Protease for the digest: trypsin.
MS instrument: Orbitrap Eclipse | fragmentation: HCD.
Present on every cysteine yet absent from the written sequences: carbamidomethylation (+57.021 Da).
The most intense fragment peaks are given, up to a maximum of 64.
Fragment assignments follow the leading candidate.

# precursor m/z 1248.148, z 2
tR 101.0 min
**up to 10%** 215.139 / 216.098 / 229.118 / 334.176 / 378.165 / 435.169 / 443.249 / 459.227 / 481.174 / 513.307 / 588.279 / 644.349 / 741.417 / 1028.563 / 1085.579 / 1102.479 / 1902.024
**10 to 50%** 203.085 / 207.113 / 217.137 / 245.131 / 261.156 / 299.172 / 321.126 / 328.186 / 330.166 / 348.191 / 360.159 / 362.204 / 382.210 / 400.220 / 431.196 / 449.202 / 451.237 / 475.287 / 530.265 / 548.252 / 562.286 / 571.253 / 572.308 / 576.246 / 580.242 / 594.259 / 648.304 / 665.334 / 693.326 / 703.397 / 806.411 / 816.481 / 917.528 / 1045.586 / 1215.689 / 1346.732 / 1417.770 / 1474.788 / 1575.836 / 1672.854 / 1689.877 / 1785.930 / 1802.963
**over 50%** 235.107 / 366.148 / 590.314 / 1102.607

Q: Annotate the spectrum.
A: int. AM = 203.085, a2 = 207.113, int. TL = 215.139, int. NT = 216.098, int. ML-CO = 217.137, int. LD = 229.118, b2 = 235.107, int. ML = 245.131, y2 = 261.156, int. IGQ = 299.172, int. LDV = 328.186, int. DLT = 330.166, int. MLD = 360.159, y3 = 362.204, b3 = 366.148, int. IGQT = 400.220, int. AMLD = 431.196, int. TLID = 443.249, int. MLDV = 459.227, y4 = 475.287, y5-H2O = 572.308, b5-H2O = 576.246, y5 = 590.314, b5 = 594.259, a6 = 665.334, b6 = 693.326, y6 = 703.397, b7 = 806.411, y7 = 816.481, y8 = 917.528, y9-NH3 = 1028.563, y9 = 1045.586, y10-NH3 = 1085.579, y10 = 1102.607, y11 = 1215.689, y12 = 1346.732, y13 = 1417.770, y14 = 1474.788, y15 = 1575.836, y16-NH3 = 1672.854, y16 = 1689.877, y17-NH3 = 1785.930, y17 = 1802.963, y18 = 1902.024

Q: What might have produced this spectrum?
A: YAMLDVLNTGAMIGQTLIDLTNK
Confidence in the match: high

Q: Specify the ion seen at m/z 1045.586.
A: m/z 1045.586: y9, the last 9 residues (QTLIDLTNK), charge 1+.

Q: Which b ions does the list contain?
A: b2, b3, b5, b6 and b7.

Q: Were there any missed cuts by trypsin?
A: Count: 0.

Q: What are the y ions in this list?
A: y2, y3, y4, y5, y6, y7, y8, y9, y10, y11, y12, y13, y14, y15, y16, y17 and y18.